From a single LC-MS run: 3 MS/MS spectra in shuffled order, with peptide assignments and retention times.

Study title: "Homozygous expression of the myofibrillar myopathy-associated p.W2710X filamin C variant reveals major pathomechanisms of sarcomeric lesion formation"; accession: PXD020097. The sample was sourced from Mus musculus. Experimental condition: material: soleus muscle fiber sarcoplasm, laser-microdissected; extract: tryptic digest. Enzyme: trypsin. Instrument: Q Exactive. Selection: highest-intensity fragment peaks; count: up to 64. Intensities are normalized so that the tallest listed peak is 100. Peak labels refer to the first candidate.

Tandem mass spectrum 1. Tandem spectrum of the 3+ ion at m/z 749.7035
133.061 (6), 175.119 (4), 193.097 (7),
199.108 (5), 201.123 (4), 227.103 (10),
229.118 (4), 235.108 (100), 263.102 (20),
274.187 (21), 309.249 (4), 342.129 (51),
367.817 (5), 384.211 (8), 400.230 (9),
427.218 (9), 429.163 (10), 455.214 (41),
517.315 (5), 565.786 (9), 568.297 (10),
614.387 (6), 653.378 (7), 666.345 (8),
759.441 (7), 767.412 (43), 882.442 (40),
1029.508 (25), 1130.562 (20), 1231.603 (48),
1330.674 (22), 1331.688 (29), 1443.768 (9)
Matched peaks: y1 (175.119); y2 (274.187); y5 (653.378); y6 (767.412); y6++ (384.211); y7 (882.442); y8 (1029.508); y9 (1130.562); y9++ (565.786); y10 (1231.603); y11 (1330.674); y12 (1443.768); b2 (263.102); a2 (235.108); internal PE-CO (199.108); internal VT (201.123); internal PE (227.103); internal DI (229.118); internal PED (342.129); internal SPED (429.163); internal PEDI (455.214); internal PEDII (568.297); y11 M+1 (1331.688)
Peptide call: DFSPEDIIVTTFN[+0.9840]NHIEVR, very high
RT (min): 94.6

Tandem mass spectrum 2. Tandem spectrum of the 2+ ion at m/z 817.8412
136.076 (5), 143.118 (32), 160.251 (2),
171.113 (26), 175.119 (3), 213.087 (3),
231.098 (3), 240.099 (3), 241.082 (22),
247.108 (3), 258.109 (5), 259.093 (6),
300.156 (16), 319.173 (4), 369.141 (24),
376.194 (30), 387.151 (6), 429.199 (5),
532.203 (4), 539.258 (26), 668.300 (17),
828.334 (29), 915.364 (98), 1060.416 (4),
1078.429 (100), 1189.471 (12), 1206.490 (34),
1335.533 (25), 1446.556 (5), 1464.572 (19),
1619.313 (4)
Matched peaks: y1 (175.119); y3 (319.173); y4 (376.194); y5 (539.258); y6 (668.300); y7 (828.334); y8 (915.364); y9 (1078.429); y10 (1206.490); y11 (1335.533); y12 (1464.572); b2 (171.113); b3 (300.156); b4 (429.199); y9-H2O (1060.416); y10-NH3 (1189.471); y12-H2O (1446.556); a2 (143.118); internal EE-CO (231.098); internal EQ-H2O (240.099); internal EE-H2O (241.082); internal EQ (258.109); internal EE (259.093); internal EEQ-H2O (369.141); internal EEQ (387.151); Y immonium (136.076)
Peptide call: AVEEQYSC[+57.0215]EYGSGR, very high
RT (min): 31.6

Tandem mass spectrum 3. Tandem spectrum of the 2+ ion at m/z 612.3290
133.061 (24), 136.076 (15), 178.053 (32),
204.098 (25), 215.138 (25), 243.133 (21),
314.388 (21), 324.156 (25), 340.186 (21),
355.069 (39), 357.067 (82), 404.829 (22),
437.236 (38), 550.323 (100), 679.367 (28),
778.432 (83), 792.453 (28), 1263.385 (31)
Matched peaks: y1 (133.061); y2 (204.098); b2 (243.133); b3 (340.186); b4 (437.236); b6 (679.367); b7 (792.453); a2 (215.138); internal EPP (324.156); internal PPELI (550.323)
Peptide call: LEPPELILDAN, very high
RT (min): 87.5